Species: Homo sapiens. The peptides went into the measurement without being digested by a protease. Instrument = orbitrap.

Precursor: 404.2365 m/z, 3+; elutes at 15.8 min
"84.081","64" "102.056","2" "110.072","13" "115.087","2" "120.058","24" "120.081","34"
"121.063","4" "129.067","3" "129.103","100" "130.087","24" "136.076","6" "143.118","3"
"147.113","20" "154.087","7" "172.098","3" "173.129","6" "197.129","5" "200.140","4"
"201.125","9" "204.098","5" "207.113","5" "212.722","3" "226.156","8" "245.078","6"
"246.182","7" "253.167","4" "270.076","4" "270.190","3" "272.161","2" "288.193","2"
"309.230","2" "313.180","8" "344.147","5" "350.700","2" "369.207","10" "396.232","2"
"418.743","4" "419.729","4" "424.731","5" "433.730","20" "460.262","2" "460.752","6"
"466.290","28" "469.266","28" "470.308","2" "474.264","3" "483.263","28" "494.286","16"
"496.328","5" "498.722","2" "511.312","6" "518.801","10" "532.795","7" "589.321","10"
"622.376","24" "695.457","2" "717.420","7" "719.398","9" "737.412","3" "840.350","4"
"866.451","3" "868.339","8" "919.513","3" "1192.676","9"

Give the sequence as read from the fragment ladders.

The 3+ precursor at m/z 404.2365 corresponds to a neutral mass of 1209.688 Da.

y series, C-terminal end first, starting from the mass of water plus a proton (19.018):
y1 147.113: +128.095 = K
y2 246.182: +99.069 = V
y ion 589.321: +343.139 = an unresolved gap
y ion 717.420: +128.099 = K
Between the last y ion and the whole peptide (MH+): 493.27 = an unresolved gap

b ions, from the N-terminus, starting at a proton (1.007):
b2 270.190: +269.183 = possibly L/I + R
b4 494.286: +224.096 = possibly H + S
b5 622.376: +128.090 = K
b6 737.412: +115.036 = D
b7 866.451: +129.039 = E
From the final b ion to the full peptide (MH+, water subtracted): 326.23 = an unresolved gap

Given the precursor mass, the b ion at 866.451 and the y ion at 246.182 break bonds that are 99.07 apart: V

From these steps alone: (269.183 Da)(224.096 Da)KDEVVK.

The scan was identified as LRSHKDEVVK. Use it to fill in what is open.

LR accounts for the 269.183 gap (calc. 269.185).
SH accounts for the 224.096 gap (calc. 224.091).
The whole peptide comes to 1209.683 Da, against 1209.688 measured.

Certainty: 99%
Annotation: 129.103 [y1-H2O]; 84.081 [imm. K-NH3]; 466.290 [a4]; 483.263 [b8^2]; 622.376 [b5]; 130.087 [y1-NH3]; 147.113 [y1]; 433.730 [b7^2]; 494.286 [b4]; 110.072 [imm. H]; 369.207 [b6^2]; 589.321 [y5]; 719.398 [b6-H2O]; 246.182 [y2]; 717.420 [y6]; 532.795 [b9^2]; 173.129 [y3^2]; 344.147 [int(DEV)]; 253.167 [b2-NH3]; 270.190 [b2]; 866.451 [b7]; 737.412 [b6]; 350.700 [y6-NH3^2]; 102.056 [imm. E]